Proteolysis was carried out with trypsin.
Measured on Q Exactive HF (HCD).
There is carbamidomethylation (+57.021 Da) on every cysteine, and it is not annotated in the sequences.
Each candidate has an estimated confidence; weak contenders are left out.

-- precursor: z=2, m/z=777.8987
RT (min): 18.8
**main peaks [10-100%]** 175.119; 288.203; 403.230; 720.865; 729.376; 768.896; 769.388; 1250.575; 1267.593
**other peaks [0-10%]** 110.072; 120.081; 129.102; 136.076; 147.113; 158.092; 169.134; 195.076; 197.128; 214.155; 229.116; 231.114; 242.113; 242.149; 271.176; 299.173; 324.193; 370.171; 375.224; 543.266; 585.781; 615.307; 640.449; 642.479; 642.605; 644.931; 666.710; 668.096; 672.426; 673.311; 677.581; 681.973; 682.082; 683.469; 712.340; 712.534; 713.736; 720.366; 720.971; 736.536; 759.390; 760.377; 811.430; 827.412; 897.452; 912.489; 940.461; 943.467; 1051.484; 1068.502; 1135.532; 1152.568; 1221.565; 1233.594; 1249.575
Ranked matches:
- QLVEQGREPDDLR: 99%
Mods: none; Formula: C64H107N21O24; Backbone bonds with an ion: 7 of 12; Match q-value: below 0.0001
Explained peaks:
y(1)-17	158.092
y(1)	175.119
a(2)	214.155
internal-VE	229.116
b(2)	242.149
y(2)-17	271.176
y(2)	288.203
b(3)-17	324.193
y(3)	403.230
y(9)^2	543.266
y(5)	615.307
precursor-18^2	768.896
precursor-17^2	769.388
b(7)	811.430
y(8)-17	940.461
y(9)-17	1068.502
b(10)-17	1135.532
b(10)	1152.568
b(11)-18	1249.575
b(11)-17	1250.575
b(11)	1267.593